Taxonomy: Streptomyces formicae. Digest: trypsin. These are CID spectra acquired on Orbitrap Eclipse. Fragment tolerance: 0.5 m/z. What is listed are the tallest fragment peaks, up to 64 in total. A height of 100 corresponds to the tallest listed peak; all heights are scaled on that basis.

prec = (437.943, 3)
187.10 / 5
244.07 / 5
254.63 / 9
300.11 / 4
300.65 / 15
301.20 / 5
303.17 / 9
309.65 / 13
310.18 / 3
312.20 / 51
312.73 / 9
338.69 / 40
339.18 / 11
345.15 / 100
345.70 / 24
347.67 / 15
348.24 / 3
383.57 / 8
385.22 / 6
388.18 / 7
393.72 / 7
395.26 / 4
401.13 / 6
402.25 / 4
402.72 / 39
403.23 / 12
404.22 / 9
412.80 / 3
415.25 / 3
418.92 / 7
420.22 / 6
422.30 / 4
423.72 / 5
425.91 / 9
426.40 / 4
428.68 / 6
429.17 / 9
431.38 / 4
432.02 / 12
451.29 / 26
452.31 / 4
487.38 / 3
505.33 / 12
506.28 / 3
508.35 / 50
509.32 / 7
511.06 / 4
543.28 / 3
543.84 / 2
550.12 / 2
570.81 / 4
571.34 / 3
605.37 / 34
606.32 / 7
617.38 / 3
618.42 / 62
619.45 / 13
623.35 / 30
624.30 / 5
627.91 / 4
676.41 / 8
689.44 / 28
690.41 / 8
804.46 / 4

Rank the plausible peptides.
1. (tmtpro)-VTLADGK(tmtpro) [0.95]

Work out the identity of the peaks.
254.63 [y2 2+], 312.20 [y3 2+], 338.69 [y4-H2O 2+], 345.15 [b4 2+], 347.67 [y4 2+], 402.72 [b5 2+], 432.02 [precursor-H2O 3+], 451.29 [y1], 452.31 [y1 isotope], 505.33 [b2], 506.28 [b2 isotope], 508.35 [y2], 509.32 [y2 isotope], 605.37 [y3-H2O], 618.42 [b3], 619.45 [b3 isotope], 623.35 [y3], 624.30 [y3 isotope], 676.41 [y4-H2O], 689.44 [b4], 690.41 [b4 isotope], 804.46 [b5]

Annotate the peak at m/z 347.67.
The peak at m/z 347.67 is assigned to y4 2+, which represents the last 4 residues (ADGK), charge 2+.